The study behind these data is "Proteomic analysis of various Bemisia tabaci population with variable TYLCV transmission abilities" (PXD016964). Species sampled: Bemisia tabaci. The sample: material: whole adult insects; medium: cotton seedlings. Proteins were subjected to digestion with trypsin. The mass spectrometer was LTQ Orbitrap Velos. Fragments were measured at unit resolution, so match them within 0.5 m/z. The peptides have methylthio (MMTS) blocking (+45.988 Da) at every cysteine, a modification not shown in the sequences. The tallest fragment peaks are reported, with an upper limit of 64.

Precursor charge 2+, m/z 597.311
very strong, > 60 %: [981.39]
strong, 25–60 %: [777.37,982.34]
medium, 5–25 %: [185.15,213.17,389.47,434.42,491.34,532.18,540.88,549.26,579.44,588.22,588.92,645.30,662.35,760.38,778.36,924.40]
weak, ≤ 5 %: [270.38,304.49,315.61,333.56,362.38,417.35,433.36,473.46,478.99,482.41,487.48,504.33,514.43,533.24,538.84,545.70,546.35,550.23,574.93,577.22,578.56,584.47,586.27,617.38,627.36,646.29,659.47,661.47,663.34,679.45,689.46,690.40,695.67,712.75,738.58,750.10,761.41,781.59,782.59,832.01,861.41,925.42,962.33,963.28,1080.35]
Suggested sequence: LVGFDLDTTGR
Posterior probability: 99%
Modified residues: none
Cleavages seen: 7 of 10
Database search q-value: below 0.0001
Species: Bemisia tabaci
Observed mass: 1192.607 Da
Assignments: y4 at 434.42 | y5 at 549.26 | y6 at 662.35 | y7 at 777.37 | y7++ at 389.47 | y8 at 924.40 | y9 at 981.39 | y9++ at 491.34 | y10++ at 540.88 | b2 at 213.17 | b5 at 532.18 | y9-H2O++ at 482.41 | a2 at 185.15 | precursor-H2O++ at 588.22 | b5 iso1 at 533.24 | y5 iso1 at 550.23 | y6 iso1 at 663.34 | y7 iso1 at 778.36 | y8 iso1 at 925.42 | y9 iso1 at 982.34